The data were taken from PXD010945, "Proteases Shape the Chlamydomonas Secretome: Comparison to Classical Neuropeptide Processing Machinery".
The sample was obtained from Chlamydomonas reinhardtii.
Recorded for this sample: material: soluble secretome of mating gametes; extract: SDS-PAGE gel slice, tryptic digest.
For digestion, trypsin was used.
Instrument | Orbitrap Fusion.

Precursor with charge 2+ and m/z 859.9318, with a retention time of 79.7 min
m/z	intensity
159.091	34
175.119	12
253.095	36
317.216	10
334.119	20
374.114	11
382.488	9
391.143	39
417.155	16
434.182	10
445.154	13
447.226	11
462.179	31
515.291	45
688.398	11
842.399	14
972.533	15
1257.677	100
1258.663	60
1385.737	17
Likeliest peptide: WM(+15.99)GAPSTGQVTGNVLGK - high, 90%
Mass error: +1.9 ppm
Matched intensity: 53%
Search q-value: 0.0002
Species: Chlamydomonas reinhardtii
Precursor neutral mass: 1717.849 Da
Order not fixed by the main ion series: W1-M2, P5-V10, T11-V14, L15-K17
Identified fragments:
m/z 1257.677: y13
m/z 391.143: b3
m/z 159.091: W immonium
m/z 462.179: b4
m/z 334.119: b2
m/z 1385.737: y15
m/z 688.398: y7
m/z 317.216: y3
m/z 434.182: a4